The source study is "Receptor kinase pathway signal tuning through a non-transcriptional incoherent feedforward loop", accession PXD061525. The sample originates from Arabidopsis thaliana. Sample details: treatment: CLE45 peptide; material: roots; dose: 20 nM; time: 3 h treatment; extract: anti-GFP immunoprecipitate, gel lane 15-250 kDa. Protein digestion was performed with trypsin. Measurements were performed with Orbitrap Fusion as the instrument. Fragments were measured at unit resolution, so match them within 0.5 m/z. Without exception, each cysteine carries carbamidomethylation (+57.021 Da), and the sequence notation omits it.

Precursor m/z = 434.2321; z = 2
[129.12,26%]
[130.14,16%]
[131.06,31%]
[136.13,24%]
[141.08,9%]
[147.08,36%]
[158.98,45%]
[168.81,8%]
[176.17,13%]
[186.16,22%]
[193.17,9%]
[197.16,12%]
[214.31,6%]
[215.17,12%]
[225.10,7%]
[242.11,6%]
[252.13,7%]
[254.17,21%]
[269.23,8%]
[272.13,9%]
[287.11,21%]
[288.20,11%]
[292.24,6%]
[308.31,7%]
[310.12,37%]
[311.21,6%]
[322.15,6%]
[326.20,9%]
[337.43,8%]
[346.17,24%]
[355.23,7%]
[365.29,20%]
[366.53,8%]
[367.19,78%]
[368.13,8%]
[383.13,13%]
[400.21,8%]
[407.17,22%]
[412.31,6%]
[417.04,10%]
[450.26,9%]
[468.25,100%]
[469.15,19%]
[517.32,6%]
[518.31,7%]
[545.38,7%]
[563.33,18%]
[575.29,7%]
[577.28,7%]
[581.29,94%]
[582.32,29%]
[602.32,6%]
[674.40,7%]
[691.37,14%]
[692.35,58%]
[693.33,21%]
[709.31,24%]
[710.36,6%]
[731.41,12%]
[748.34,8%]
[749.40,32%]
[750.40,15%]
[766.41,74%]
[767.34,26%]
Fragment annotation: y1 at 147.08 | y2 at 310.12 | y3 at 367.19 | y4 at 468.25 | y5 at 581.29 | y6 at 709.31 | y6++ at 355.23 | y7 at 766.41 | b2 at 158.98 | b3 at 287.11 | b4 at 400.21 | y1-H2O at 129.12 | y2-H2O at 292.24 | y5-H2O at 563.33 | y6-H2O at 691.37 | y6-NH3 at 692.35 | y7-H2O at 748.34 | y7-NH3 at 749.40 | b2-H2O at 141.08 | b3-H2O at 269.23 | b4-NH3 at 383.13 | a2 at 131.06 | imm. Y at 136.13 | y3 isotope at 368.13 | y4 isotope at 469.15 | y5 isotope at 582.32 | y6-NH3 isotope at 693.33 | y6 isotope at 710.36 | y7-NH3 isotope at 750.40 | y7 isotope at 767.34
Top hit: TGQLTGYK
Certainty: 0.99
PTMs: none
Matched intensity: 72%
Bonds covered: 7 of 7
Residues the ladder does not order: none